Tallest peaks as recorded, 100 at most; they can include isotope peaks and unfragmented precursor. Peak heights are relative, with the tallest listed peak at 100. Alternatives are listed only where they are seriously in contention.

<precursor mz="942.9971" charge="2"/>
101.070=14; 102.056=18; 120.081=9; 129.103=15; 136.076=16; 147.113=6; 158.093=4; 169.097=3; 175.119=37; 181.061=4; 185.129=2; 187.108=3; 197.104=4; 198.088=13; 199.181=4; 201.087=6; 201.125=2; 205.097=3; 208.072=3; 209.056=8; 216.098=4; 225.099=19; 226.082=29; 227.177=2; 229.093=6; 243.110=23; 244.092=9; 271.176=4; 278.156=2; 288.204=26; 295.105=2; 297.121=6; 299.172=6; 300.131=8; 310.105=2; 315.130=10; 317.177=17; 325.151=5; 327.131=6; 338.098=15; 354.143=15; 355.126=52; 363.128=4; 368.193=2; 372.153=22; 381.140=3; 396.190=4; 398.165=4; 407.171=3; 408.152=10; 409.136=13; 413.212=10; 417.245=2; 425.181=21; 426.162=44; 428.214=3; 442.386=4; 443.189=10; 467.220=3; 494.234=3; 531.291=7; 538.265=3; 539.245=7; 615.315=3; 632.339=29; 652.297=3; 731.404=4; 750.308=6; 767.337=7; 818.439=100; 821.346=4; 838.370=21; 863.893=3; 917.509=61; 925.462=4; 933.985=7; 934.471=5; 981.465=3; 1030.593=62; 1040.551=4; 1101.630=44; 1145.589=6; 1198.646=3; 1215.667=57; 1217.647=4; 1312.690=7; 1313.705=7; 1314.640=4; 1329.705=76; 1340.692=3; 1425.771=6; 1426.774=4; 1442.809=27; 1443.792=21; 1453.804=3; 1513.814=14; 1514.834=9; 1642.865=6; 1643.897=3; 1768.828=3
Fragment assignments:
175.12 → y1
288.20 → y2
417.25 → y3
531.29 → y4
632.34 → y5
731.40 → y6
818.44 → y7
917.51 → y8
1030.59 → y9
1101.63 → y10
1215.67 → y11
1329.71 → y12
1442.81 → y13
1642.87 → y15
243.11 → b2
372.15 → b3
443.19 → b4
158.09 → y1-NH3
271.18 → y2-NH3
615.32 → y5-NH3
1198.65 → y11-NH3
1312.69 → y12-NH3
1425.77 → y13-NH3
225.10 → b2-H2O
226.08 → b2-NH3
354.14 → b3-H2O
355.13 → b3-NH3
425.18 → b4-H2O
426.16 → b4-NH3
538.27 → b5-H2O
539.25 → b5-NH3
767.34 → b7-NH3
838.37 → b8-NH3
101.07 → a1
933.99 → precursor-H2O^2
169.10 → int VS-H2O
185.13 → int AL
187.11 → int VS
198.09 → int TN-H2O
201.09 → int EA
201.13 → int VT
216.10 → int TN
229.09 → int NN
244.09 → int NE
297.12 → int NEA-H2O
299.17 → int ALN
300.13 → int NNA
315.13 → int NEA
428.21 → int NEAL
102.06 → immonium E
1426.77 → y13-NH3+i
Candidates:
1) QNEALNNALVSVTNELR (99%)
Modifications: none
Precursor mass error: +5.1 ppm
Matched intensity: 77%
Bond coverage: 15 of 16
Protein match: PpiC domain-containing protein (HMPREF9195_00652, A0AA87NS34)
Protein positions: 325-341
Observed mass: 1883.980 Da
Order taken from the database: Q1-N2

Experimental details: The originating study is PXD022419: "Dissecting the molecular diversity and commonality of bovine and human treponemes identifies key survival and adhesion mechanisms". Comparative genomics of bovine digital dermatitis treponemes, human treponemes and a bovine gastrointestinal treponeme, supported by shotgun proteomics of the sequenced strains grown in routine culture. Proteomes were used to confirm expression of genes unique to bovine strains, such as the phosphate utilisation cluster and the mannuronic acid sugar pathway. Experimental condition: organism: Treponema sp. T19; material: cell pellet. The peptides result from digestion with trypsin. Which instrument? Q Exactive.